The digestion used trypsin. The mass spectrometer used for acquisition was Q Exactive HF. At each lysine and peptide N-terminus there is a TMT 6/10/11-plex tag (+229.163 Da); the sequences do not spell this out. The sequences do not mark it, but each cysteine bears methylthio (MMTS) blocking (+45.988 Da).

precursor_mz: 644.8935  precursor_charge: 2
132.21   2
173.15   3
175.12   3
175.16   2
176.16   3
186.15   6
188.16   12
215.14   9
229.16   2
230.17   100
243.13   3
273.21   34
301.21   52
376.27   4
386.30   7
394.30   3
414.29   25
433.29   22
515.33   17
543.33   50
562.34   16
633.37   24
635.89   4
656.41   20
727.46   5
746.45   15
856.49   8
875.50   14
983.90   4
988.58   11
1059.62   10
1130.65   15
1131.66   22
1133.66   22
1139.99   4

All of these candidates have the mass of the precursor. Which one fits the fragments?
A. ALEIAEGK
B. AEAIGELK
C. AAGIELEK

ALEIAEGK, labeled A. Matched b and y ion counts: 13 for A, 3 for B and 3 for C.

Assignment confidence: secure
Peak identities:
int(LE-CO) 215.14
cleaved tag 230.17
int(LE) 243.13
a1 273.21
b1 301.21
y1 376.27
a2 386.30
b2 414.29
y2 433.29
a3 515.33
b3 543.33
y3 562.34
y4 633.37
prec-H2O²⁺ 635.89
b4 656.41
b5 727.46
y5 746.45
b6 856.49
y6 875.50
y7 988.58